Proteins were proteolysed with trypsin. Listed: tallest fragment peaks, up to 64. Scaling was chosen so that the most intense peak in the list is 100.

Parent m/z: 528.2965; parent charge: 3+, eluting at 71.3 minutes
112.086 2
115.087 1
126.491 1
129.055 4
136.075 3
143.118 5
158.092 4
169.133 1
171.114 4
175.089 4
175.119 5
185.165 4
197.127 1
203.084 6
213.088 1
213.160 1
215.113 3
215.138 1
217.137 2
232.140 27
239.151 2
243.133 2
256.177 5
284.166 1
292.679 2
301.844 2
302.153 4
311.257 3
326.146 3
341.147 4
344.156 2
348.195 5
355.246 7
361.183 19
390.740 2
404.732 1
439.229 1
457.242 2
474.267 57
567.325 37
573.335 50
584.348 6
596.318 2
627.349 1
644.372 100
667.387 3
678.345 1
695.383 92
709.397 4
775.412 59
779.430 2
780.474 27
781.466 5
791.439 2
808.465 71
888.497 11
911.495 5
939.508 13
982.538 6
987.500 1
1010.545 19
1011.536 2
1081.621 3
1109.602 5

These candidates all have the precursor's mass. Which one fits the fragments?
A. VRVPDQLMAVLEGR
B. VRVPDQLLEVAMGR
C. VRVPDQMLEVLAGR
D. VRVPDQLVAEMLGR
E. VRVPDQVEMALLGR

Select A (VRVPDQLMAVLEGR).

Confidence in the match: 99%
Fragment assignments: 175.119 y1, 232.140 y2, 361.183 y3, 474.267 y4, 573.335 y5, 644.372 y6, 775.412 y7, 888.497 y8, 256.177 b2, 355.246 b3, 567.325 b5, 284.166 b5++, 695.383 b6, 348.195 b6++, 808.465 b7, 939.508 b8, 1010.545 b9, 158.092 y1-NH3, 215.113 y2-NH3, 344.156 y3-NH3, 457.242 y4-NH3, 627.349 y6-NH3, 239.151 b2-NH3, 791.439 b7-NH3, 667.387 a6, 780.474 a7, 143.118 int(AV-CO), 169.133 int(VP-CO), 171.114 int(AV), 175.089 int(MA-CO), 185.165 int(VL-CO), 197.127 int(VP), 203.084 int(MA), 213.088 int(PD), 213.160 int(VL), 215.138 int(LE-CO), 243.133 int(LE), 302.153 int(MAV), 341.147 int(PDQ), 112.086 imm R-NH3